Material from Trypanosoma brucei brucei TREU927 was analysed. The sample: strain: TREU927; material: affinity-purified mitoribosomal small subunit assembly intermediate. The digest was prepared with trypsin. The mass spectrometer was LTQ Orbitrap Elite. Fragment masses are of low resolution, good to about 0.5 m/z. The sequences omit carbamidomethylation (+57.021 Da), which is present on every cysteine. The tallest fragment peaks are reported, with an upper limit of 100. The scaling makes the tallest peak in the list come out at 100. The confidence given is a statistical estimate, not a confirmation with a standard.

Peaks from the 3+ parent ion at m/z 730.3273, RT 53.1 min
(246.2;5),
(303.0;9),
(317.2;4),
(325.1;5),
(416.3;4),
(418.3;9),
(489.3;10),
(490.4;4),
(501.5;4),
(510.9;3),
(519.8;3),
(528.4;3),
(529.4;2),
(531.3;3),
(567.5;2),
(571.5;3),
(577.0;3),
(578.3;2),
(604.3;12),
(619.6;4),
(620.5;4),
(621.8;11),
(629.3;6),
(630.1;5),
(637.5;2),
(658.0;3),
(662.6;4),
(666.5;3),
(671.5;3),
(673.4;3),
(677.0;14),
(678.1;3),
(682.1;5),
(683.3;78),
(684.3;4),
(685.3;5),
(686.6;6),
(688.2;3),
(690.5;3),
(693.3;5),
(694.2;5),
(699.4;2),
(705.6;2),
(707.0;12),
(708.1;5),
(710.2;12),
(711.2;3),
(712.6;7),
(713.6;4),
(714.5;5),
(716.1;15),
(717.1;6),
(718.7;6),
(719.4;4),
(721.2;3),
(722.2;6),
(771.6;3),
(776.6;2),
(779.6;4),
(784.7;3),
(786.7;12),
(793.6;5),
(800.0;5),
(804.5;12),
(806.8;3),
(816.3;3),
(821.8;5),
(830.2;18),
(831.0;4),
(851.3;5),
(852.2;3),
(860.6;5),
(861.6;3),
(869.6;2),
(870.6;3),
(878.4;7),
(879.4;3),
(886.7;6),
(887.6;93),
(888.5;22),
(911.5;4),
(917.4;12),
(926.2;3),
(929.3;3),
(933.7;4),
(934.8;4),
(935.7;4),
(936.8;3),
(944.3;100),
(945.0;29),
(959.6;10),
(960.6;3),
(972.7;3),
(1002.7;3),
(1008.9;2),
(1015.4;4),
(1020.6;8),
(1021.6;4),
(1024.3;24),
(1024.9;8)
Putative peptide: AACIDSVTESISEAEDATAAR + a sodium ion in place of a proton (+21.982 Da) (site open) - 90%
From protein: DUF4460 domain-containing protein (Tb09.160.1280, Q38FQ8) | Position in protein: 137-157 | Taxon: Trypanosoma brucei
Matched peaks: {"246.2": "y2+", "303.0": "b3+ or y6++", "317.2": "y3+", "416.3": "b4+", "418.3": "y4+", "489.3": "y5+", "490.4": "y5+ iso1", "531.3": "b5+", "604.3": "y6+", "786.7": "y15++", "804.5": "y8+", "830.2": "y16++", "887.6": "y17++", "944.3": "y18++", "1020.6": "y10+", "1021.6": "y10+ iso1", "1024.3": "y19++"}